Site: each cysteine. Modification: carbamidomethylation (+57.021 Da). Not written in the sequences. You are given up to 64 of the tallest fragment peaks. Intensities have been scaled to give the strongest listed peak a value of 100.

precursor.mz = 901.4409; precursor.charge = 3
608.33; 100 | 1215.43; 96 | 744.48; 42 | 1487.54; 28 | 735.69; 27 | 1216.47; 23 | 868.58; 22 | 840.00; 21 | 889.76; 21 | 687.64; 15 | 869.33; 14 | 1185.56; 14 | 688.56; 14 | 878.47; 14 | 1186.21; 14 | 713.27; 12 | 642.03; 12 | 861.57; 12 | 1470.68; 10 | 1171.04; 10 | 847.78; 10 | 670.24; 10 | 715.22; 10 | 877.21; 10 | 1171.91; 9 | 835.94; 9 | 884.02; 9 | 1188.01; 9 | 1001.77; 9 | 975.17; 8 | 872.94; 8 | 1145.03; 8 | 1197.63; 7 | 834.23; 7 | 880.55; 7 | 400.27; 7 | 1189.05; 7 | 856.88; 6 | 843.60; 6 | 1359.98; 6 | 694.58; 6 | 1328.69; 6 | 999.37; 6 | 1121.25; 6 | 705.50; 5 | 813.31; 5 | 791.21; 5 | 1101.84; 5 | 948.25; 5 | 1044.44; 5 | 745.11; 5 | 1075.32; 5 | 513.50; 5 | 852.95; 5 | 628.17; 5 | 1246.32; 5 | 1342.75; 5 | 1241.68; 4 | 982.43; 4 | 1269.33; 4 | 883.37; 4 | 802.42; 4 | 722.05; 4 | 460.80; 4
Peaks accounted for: 608.33 [y12++], 628.17 [b6-H2O], 687.64 [b13++], 744.48 [b14++ or y22+++], 834.23 [y8], 948.25 [y9], 975.17 [b9], 999.37 [b19++], 1044.44 [y10-NH3], 1171.04 [b22++], 1215.43 [y12], 1216.47 [y12 iso1], 1328.69 [y13], 1470.68 [y15], 1487.54 [b14]
Top hit: QLTESSEEAKEAAIPGLNEDEVASGK - 90%
PTMs: none
Chemical formula: C112H184N30O47
Share of listed intensity explained: 46%
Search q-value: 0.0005
Protein's organism: Mus musculus
Stretches of unproven order: Q1-A9, K10-E11, P15-L17, D20-V22, A23-K26

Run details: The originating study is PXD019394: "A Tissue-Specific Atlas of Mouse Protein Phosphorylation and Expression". Biological source: Mus musculus. The sample: run type: fraction series; material: testis; extract: phosphopeptides, SCX-IMAC enrichment; fraction: 10. Digestion: trypsin. Precursors were fragmented using CID; instrument: LTQ Orbitrap. The fragment scans are low resolution (about ±0.5 m/z).